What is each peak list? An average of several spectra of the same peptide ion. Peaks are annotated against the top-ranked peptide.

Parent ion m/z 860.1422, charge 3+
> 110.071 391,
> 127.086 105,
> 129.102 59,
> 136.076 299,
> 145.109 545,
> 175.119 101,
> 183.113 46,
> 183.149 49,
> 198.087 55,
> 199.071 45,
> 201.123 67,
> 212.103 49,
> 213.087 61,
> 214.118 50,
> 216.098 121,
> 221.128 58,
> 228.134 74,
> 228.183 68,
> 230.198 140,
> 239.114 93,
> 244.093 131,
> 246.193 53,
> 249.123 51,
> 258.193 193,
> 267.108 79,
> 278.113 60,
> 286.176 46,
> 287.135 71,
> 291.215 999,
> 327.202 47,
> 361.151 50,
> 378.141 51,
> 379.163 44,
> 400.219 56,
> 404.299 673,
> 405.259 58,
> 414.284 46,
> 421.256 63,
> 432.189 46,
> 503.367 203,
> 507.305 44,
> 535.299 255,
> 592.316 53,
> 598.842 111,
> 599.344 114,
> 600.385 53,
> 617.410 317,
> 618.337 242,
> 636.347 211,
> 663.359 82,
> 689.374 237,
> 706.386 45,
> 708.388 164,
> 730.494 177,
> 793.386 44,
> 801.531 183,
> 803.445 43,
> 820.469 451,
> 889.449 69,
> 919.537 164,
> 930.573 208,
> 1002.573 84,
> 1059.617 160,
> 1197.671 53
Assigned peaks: H immonium (110.071), Y immonium (136.076), tag ion (145.109), int(VT-H2O) (183.113), int(NT-H2O) (198.087), int(VT) (201.123), int(NV) (214.118), int(NT) (216.098), int(TF-CO) (221.128), int(LN) (228.134), a1 (230.198), int(TH) (239.114), int(TF) (249.123), b1 (258.193), int(HE) (267.108), int(YN) (278.113), int(TAL) (286.176), int(NTA) (287.135), y1 (291.215), int(LNV) (327.202), int(YNT-H2O) (361.151), int(YNT) (379.163), int(NTAL) (400.219), y2 (404.299), b2 (421.256), y3 (503.367), a3 (507.305), b3 (535.299), y9^2 (598.842), y9^2+i (599.344), y4-NH3 (600.385), y4 (617.410), b4-H2O (618.337), b4 (636.347), b5-H2O (689.374), y11^2 (706.386), y5 (730.494), y6 (801.531), b6-NH3 (803.445), b6 (820.469), b14^2 (889.449), b7 (919.537), y7 (930.573), b8-H2O (1002.573), y8 (1059.617)
Top hit: (itraq4)-IYNTALVTFNTHEEALNVLK(itraq4)
Posterior probability: 99%
Could also be: -
Molecular formula: C112[13C]6H188N28[15N]2O34 | Matched intensity: 85%

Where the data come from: Sample source (organism): Plasmodium falciparum. Fragmented using HCD.